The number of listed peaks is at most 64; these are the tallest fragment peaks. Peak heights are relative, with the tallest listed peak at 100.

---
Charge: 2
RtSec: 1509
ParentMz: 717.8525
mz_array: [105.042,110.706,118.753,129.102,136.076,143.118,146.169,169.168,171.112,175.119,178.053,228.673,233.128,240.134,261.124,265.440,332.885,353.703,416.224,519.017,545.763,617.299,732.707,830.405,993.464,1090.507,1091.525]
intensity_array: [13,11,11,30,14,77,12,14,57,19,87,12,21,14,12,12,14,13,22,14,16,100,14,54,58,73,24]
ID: GISSPYNVSNPGSR
Assignment confidence: 99%
Also possible: n/a
Modified residues: none
Formula: C60H95N19O22
Precursor mass error: +0.4 ppm
Share of listed intensity explained: 66%
Backbone bonds with an ion: 7 of 13
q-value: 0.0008
Order taken from the database: G1-I2, N7-V8, S9-N10, P11-S13
Interpreted peaks:
* 175.119 = y1+
* 416.224 = y4+
* 617.299 = y6+
* 830.405 = y8+
* 993.464 = y9+
* 1090.507 = y10+
* 545.763 = y10++
* 171.112 = b2+
* 240.134 = b3-H2O+
* 143.118 = a2+
* 233.128 = internal-PY-CO
* 261.124 = internal-PY
* 136.076 = immonium Y

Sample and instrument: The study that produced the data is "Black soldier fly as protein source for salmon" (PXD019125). Source organism: Salmo salar. Conditions of this sample: material: skin mucus; time: 7 weeks of feeding. Protease: trypsin. The peptide ions were fragmented by HCD; the mass spectrometer was Q Exactive.